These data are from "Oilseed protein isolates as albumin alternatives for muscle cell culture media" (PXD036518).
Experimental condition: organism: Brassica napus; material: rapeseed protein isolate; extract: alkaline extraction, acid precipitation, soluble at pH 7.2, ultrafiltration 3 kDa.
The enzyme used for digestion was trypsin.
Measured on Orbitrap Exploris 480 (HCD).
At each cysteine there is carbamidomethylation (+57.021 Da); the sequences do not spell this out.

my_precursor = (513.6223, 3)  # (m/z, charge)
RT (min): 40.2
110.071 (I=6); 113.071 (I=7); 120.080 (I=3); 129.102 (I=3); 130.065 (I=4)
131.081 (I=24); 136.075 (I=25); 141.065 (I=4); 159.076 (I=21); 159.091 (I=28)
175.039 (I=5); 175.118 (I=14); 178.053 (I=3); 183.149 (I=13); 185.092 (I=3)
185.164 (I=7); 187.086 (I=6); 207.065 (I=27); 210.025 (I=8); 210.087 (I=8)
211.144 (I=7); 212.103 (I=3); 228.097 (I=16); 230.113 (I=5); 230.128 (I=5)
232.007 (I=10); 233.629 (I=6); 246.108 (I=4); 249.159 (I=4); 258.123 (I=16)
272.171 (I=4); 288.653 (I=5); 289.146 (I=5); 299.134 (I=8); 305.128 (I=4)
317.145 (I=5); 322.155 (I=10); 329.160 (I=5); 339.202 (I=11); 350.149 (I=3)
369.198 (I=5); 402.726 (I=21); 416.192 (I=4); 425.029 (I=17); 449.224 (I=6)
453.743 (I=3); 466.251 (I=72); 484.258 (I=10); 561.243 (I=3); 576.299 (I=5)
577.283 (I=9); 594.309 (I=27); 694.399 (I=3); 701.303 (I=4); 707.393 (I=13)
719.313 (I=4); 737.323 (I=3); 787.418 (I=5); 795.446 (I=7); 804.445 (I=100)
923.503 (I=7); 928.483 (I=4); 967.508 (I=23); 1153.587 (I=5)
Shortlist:
1. LVSPTIDNEGKLPR (low, 60%)
Explained peaks: 175.118: y1, 272.171: y2, 928.483: y8, 795.446: y7-H2O, 185.164: a2
Apparently also in the isolation window: ASSAAWYPIQPGHR, 3+, precursor 514.26. Ions: 159.076: b2, 246.108: b3, 317.145: b4, 369.198: y3, 466.251: y4, 594.309: y5, 707.393: y6, 737.323: b7, 804.445: y7, 967.508: y8, 1153.587: y9